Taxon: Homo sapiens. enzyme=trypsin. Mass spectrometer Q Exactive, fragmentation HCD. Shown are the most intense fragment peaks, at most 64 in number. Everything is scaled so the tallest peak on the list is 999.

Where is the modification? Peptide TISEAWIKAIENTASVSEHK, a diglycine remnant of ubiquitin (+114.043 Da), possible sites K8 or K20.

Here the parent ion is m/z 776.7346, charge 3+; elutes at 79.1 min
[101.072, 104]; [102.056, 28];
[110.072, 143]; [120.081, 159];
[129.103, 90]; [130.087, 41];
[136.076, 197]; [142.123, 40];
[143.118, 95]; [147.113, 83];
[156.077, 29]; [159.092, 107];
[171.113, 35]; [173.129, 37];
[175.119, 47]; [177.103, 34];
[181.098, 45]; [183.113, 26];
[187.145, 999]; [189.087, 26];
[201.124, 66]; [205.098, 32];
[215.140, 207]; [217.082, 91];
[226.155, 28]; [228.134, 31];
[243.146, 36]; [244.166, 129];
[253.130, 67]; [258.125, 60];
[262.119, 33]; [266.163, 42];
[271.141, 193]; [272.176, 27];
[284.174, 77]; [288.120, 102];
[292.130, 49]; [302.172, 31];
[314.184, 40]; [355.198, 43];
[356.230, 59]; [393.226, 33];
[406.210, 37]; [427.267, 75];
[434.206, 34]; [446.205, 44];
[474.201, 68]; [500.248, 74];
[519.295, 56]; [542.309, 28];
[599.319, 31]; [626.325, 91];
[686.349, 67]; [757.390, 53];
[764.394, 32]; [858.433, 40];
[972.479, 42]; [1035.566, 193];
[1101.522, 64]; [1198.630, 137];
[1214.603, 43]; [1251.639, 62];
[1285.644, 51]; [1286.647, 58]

The site of modification is K8; the peptide is TISEAWIK[+114.0429]AIENTASVSEHK. Evidence: y1 at 147.113, y2 at 284.174 and y4 at 500.248. Fits K8. Does not fit K20.

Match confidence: almost certain
Identified fragments:
- 147.113: y1
- 284.174: y2
- 500.248: y4
- 599.319: y5
- 686.349: y6
- 757.390: y7
- 858.433: y8
- 972.479: y9
- 1101.522: y10
- 1214.603: y11
- 1285.644: y12
- 764.394: y13^2
- 215.140: b2
- 302.172: b3
- 129.103: y1-18
- 130.087: y1-17
- 266.163: y2-18
- 187.145: a2
- 173.129: int IS-28
- 183.113: int IS-18
- 189.087: int SE-28
- 201.124: int IS
- 217.082: int SE
- 258.125: int AW
- 288.120: int SEA
- 314.184: int K[+114.0429]A
- 356.230: int IK[+114.0429]
- 427.267: int IK[+114.0429]A
- 474.201: int SEAW
- 542.309: int WIK[+114.0429]
- 102.056: imm E
- 110.072: imm H
- 159.092: imm W
- 1286.647: y12 iso1